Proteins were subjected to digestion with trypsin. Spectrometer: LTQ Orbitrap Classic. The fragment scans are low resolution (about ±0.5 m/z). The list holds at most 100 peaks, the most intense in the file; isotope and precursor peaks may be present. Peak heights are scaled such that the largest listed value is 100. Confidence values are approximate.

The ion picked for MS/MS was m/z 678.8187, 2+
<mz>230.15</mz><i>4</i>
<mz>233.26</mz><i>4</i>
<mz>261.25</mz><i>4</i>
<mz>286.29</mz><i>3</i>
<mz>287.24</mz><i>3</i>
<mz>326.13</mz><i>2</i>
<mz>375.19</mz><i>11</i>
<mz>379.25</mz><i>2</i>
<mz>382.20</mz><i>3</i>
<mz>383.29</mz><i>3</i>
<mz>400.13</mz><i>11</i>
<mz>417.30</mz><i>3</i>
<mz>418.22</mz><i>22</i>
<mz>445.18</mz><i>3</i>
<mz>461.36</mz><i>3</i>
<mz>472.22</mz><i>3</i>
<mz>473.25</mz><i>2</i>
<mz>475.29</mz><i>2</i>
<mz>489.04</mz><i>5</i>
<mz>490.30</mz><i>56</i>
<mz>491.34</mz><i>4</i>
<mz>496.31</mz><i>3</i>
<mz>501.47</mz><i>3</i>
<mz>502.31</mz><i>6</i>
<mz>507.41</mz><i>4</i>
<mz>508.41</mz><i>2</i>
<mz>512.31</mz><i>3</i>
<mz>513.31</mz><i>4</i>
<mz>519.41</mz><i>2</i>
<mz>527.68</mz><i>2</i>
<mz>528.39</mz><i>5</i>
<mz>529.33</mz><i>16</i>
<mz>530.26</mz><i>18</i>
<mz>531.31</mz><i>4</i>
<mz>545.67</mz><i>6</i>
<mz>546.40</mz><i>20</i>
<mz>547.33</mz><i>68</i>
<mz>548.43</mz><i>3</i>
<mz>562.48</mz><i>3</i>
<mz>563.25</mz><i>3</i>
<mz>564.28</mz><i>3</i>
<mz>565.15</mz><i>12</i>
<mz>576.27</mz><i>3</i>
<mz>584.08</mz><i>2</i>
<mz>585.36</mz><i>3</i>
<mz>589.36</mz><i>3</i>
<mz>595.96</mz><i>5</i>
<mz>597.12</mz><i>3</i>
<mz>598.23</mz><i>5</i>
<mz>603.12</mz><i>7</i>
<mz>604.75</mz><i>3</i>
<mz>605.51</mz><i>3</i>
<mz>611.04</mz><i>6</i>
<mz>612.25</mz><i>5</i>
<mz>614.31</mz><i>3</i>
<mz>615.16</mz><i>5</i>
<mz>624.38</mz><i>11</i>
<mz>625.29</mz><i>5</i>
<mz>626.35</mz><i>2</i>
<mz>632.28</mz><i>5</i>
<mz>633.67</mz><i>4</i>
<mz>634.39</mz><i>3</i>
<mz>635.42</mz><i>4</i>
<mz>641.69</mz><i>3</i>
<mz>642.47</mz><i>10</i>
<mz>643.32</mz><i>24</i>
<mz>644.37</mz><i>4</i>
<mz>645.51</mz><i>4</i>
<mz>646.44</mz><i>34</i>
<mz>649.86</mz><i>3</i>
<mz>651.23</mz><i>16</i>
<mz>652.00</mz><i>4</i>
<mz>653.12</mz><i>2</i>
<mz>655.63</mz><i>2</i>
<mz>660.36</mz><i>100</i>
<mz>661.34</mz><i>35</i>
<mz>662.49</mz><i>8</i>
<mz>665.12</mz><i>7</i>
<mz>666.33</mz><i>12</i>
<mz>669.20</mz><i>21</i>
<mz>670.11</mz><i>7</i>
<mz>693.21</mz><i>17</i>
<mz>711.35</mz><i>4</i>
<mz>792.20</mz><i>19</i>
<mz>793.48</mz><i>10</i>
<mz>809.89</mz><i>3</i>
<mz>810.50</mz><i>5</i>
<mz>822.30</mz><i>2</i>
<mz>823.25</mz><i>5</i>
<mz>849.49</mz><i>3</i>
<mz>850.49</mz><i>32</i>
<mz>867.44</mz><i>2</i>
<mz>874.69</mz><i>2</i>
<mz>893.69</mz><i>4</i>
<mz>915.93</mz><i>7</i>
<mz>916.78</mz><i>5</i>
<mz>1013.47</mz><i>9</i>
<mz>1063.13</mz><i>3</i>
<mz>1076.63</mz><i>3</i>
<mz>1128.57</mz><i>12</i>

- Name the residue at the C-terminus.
  Lysine, i.e. K.

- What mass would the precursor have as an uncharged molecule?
  First m/z − 1.00728, then × 2: 1355.623 Da.

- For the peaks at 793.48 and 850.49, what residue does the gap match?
  Subtraction gives 57.01, which matches the residue mass of glycine (G) (57.02).

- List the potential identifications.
  EVDYGFVGDVEK [confident]

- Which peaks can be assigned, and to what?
  547.33 y5, 490.30 y4, 646.44 y6, 850.49 y8, 546.40 b5-H2O, 530.26 y5-NH3, 529.33 y5-H2O, 1128.57 y10, 565.15 y10 2+, 375.19 y3, 793.48 y7, 1013.47 y9, 810.50 b7, 531.31 y5-NH3 iso1, 491.34 y4 iso1, 711.35 b6, 564.28 b5, 548.43 y5 iso1, 849.49 b8-H2O, 867.44 b8, 326.13 b3-H2O

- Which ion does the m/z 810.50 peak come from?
  The ion b7 accounts for m/z 810.50: the first 7 residues (EVDYGFV), charge 1+.